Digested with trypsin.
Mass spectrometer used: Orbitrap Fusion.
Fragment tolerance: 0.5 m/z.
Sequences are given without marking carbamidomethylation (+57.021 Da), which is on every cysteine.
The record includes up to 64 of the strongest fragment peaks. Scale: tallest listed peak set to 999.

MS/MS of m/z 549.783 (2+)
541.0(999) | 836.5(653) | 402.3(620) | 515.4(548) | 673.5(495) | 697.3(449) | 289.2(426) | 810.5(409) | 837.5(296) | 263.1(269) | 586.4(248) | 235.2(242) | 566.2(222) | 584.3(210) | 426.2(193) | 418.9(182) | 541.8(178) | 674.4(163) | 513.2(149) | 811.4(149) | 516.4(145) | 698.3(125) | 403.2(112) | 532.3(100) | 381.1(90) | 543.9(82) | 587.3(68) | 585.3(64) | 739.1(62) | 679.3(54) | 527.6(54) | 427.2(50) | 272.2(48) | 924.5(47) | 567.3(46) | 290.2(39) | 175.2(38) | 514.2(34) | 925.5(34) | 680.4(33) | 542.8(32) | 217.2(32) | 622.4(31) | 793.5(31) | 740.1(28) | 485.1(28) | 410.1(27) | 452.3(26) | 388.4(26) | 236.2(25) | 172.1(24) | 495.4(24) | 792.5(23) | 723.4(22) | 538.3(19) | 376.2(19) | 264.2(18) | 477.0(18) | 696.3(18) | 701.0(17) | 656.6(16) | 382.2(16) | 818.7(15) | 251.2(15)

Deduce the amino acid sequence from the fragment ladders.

Neutral mass 1097.551 Da (precursor m/z 549.783, 2+).

y ions: C-terminus first, starting mass water plus a proton (19.018):
y1 175.2: +156.2 = R
y2 289.2: +114.0 = N
y3 402.3: +113.1 = L/I
y4 515.4: +113.1 = L/I
y5 586.4: +71.0 = A
y6 673.5: +87.1 = S
y7 836.5: +163.0 = Y
MH+ - last y ion: 262.1 = a mass that would fit D + F, or D + M(+15.99), or M + M, or V + Y

b ladder, starting at 1.007 for a proton, read from the N-terminus:
b2 263.1: +262.1 = a mass that would fit D + F, or D + M(+15.99), or M + M, or V + Y
b3 426.2: +163.1 = Y
b4 513.2: +87.0 = S
b5 584.3: +71.1 = A
b6 697.3: +113.0 = L/I
b7 810.5: +113.2 = L/I
b8 924.5: +114.0 = N
The whole peptide (MH+ - H2O) lies 156.0 above the last b ion, matching R

Sequence with mass gaps: <gap 262.1>YSALLNR. L = Leu or Ile.

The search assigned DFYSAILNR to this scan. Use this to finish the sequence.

262.1: DF, 262.095 by calculation
Its calculated mass is 1097.551 Da, and the precursor gives 1097.551.

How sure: 99%
Annotated peaks: y_1 +R at 175.2 | y_2 +N at 289.2 | y_3 +L at 402.3 | y_4 +I at 515.4 | y_5 +A at 586.4 | y_6 +S at 673.5 | y_7 +Y at 836.5 | y_7^2 at 418.9 | b_2 +DF at 263.1 | b_3 +Y at 426.2 | b_4 +S at 513.2 | b_5 +A at 584.3 | b_6 +I at 697.3 | b_7 +L at 810.5 | b_8 +N at 924.5 | y_2-NH3 at 272.2 | b_5-H2O at 566.2 | b_6-H2O at 679.3 | b_7-H2O at 792.5 | a_2 at 235.2 | p-H2O^2 at 541.0 | y_3+i at 403.2 | b_3+i at 427.2 | b_4+i at 514.2 | y_4+i at 516.4 | b_5-H2O+i at 567.3 | b_5+i at 585.3 | y_5+i at 587.3 | y_6+i at 674.4 | b_6+i at 698.3 | b_7+i at 811.4 | y_7+i at 837.5 | b_8+i at 925.5